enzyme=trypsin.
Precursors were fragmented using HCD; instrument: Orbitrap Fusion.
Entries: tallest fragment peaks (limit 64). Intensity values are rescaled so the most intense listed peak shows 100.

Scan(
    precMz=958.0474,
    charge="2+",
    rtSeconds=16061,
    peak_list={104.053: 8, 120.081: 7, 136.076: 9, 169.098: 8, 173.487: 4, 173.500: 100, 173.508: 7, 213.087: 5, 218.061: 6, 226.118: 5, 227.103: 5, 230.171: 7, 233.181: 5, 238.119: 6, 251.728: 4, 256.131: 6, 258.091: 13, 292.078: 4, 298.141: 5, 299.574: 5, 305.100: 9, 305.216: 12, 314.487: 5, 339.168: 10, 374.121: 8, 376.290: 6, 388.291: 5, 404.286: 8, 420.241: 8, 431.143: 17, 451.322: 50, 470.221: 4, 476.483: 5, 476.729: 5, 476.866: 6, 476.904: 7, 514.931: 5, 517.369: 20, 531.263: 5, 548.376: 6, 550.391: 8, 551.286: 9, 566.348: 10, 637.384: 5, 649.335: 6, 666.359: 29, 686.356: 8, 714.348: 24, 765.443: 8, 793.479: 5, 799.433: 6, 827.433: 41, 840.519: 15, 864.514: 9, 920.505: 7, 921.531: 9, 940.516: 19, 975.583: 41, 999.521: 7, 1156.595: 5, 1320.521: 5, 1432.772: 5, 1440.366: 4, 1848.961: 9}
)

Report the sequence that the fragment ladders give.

Taking the precursor at m/z 958.0474 with its charge of 2+, we get a neutral mass of 1914.080 Da.

y ladder (C-terminus first), start = water + proton (19.018):
y1 451.322: +432.304 = K(+304.21)
y2 566.348: +115.026 = D
y3 637.384: +71.036 = A
y(n) 765.443: +128.059 = maybe Q, or A + G; order not shown
y(n) 975.583: +210.140 = maybe L/I + P; order not shown
Subtract the last y ion from the whole peptide (MH+): 939.50 = an unread stretch

b series, N-terminal residue first, counted from a proton (1.007):
b1 420.241: +419.234 = D with the terminal +304.21
b2 551.286: +131.045 = M
b3 714.348: +163.062 = Y
b4 827.433: +113.085 = L/I
b5 940.516: +113.083 = L/I

These singly charged ions give only part of the sequence: [TMTpro]-DMYLL[gap 210.140][gap 128.059]ADK[TMTpro]. Any L could be I.

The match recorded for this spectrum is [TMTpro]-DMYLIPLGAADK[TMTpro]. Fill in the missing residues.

PL accounts for the 210.140 gap (calc. 210.137).
GA accounts for the 128.059 gap (calc. 128.059).
Total: 1914.078 Da calculated, 1914.080 Da from the precursor.

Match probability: 99%
Identified fragments:
- 104.053: immonium M
- 136.076: immonium Y
- 305.216: intact tag
- 420.241: b(1)
- 451.322: y(1)
- 551.286: b(2)
- 566.348: y(2)
- 637.384: y(3)
- 686.356: a(3)
- 714.348: b(3)
- 765.443: y(5)
- 799.433: a(4)
- 827.433: b(4)
- 940.516: b(5)
- 975.583: y(7)